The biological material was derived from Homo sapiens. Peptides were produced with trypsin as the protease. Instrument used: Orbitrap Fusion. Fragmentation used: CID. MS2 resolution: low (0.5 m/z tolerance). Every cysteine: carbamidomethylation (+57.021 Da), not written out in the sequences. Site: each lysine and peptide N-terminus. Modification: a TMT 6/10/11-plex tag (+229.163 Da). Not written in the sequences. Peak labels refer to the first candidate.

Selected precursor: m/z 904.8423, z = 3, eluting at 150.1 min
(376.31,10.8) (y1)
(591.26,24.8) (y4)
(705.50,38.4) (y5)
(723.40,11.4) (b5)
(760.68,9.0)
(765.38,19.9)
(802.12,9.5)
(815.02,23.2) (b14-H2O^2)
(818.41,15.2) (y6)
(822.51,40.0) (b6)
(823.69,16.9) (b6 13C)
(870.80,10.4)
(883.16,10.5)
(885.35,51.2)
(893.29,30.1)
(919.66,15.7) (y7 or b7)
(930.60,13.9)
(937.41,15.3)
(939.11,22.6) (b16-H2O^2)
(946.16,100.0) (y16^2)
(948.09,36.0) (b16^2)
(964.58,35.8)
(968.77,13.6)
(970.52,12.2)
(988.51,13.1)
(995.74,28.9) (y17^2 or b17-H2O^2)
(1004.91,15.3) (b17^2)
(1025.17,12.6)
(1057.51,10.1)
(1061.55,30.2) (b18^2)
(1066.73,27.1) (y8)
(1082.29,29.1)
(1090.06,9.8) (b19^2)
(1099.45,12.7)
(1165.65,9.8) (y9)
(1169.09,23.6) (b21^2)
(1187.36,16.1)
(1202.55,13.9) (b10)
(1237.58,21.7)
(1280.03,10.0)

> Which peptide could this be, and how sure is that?
  VTVHGVPGPEPFTVFTINGGTK 0.99